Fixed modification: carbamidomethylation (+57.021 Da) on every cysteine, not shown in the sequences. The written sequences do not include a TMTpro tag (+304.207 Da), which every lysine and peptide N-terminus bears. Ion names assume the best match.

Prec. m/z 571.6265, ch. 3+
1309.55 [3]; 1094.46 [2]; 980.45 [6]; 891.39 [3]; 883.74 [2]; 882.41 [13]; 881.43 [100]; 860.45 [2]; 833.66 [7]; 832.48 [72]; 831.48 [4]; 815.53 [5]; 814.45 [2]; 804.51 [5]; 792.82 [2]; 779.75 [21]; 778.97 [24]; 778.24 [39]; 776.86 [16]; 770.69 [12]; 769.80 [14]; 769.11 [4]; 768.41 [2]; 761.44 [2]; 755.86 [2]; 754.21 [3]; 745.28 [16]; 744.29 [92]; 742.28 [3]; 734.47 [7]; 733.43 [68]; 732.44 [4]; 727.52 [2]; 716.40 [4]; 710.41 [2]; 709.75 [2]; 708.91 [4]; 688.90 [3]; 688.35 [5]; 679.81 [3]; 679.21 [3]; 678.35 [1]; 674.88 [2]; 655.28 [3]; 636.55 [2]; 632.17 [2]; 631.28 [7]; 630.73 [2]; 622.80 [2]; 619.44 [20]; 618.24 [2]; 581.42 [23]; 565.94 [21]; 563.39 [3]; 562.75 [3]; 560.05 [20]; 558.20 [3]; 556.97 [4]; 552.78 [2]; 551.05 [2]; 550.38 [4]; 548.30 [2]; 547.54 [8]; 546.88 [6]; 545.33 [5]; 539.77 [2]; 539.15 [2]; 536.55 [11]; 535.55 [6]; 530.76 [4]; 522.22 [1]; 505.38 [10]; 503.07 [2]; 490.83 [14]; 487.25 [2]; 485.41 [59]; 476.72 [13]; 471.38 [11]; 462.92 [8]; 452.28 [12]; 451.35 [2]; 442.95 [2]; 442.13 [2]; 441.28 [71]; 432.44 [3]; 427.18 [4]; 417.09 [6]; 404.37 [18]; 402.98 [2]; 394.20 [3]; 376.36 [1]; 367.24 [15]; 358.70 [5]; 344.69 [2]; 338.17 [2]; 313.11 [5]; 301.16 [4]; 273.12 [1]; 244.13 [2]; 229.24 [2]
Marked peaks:
y3 +NYR 452.28
y4 +E 581.42
y5 +Y 744.29
y6 +H 881.43
y6++ 441.28
y7 +V 980.45
y7++ 490.83
y10 +TNN 1309.55
y10++ 655.28
b1 +V 404.37
b2 +T 505.38
b3 +N 619.44
b4 +N 733.43
b4++ 367.24
b5 +V 832.48
b6++ +H 485.41
b8++ +YE 631.28
b9++ +N 688.35
b10++ +Y 769.80
y4-H2O 563.39
b4-NH3 716.40
b5-NH3 815.53
b6-H2O++ or b6-NH3++ 476.72
prec-H2O+++ 565.94
b4 iso1 734.47
y5 iso1 745.28
b5 iso1 833.66
y6 iso1 882.41
First choice: VTNNVHYENYR (confidence 99%)
Mods: only the fixed ones
Chemical formula: C69[13C]7H114N20[15N]2O23
Monoisotopic mass: 1711.8603 Da
Error: -1.5 ppm
Backbone bonds with an ion: 10 of 10
Protein: Septin-7 (Septin7, O55131)
Residues: 299-309
Measured neutral mass: 1711.858 Da

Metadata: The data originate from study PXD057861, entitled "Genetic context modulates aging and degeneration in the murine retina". The sample material stems from Mus musculus. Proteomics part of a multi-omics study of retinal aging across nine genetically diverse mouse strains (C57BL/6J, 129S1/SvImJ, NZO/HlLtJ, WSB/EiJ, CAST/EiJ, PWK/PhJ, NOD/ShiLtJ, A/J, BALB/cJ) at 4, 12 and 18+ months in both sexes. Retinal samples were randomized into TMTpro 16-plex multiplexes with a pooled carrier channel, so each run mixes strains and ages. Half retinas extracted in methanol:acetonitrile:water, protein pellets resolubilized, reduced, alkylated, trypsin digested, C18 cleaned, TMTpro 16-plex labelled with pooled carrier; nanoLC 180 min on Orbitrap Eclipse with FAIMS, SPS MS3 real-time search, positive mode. The proteins underwent trypsin digestion. The mass spectrometer used was Orbitrap Eclipse, with CID as the fragmentation method. Expect fragment mass errors of up to 0.5 m/z.